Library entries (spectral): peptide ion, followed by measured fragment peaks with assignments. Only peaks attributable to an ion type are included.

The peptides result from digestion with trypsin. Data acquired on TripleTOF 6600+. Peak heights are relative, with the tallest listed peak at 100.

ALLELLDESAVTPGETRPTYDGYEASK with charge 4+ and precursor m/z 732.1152
129.102 4 y1-H2O
157.133 11 a2
185.127 11 b2
243.133 8 internal LE
298.211 7 b3
305.182 5 y3
356.217 6 internal LLE
427.254 11 b4
512.344 4 a5
540.339 12 b5
653.422 8 b6
654.306 6 y6
897.498 11 b8
966.517 10 b9-H2O
984.533 6 b9
1014.976 5 y19++
1037.551 10 b10-H2O
1055.565 5 b10
1154.628 4 b11
1573.718 11 y14
1670.766 100 y15
1771.809 33 y16
1870.874 9 y17
1941.917 4 y18
Match probability: 99%

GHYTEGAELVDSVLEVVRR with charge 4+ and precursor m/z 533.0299
175.120 8 y1
185.165 6 internal LV-CO
195.092 6 b2
213.162 4 internal LV
459.198 6 b4
479.302 22 y8++
588.254 7 b5
645.266 22 b6
688.310 6 a7
698.289 6 b7-H2O
707.401 14 y12++
716.307 20 b7
771.471 5 y6
817.349 5 a8
827.324 6 b8-H2O
845.347 86 b8
958.428 25 b9
1072.617 100 y9
1171.686 81 y10
1284.775 49 y11
Match probability: 98%

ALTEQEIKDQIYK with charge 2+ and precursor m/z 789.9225
147.110 3 y1
157.131 3 a2
397.202 3 b4-H2O
415.218 5 b4
574.311 5 y9-NH3++
697.849 5 y11++
781.411 2 prec-NH3++
907.528 10 y7
1036.564 7 y8
1156.567 5 b10
1164.630 7 y9
1269.670 7 b11
1394.713 7 y11
1578.835 100 prec
Match probability: 99%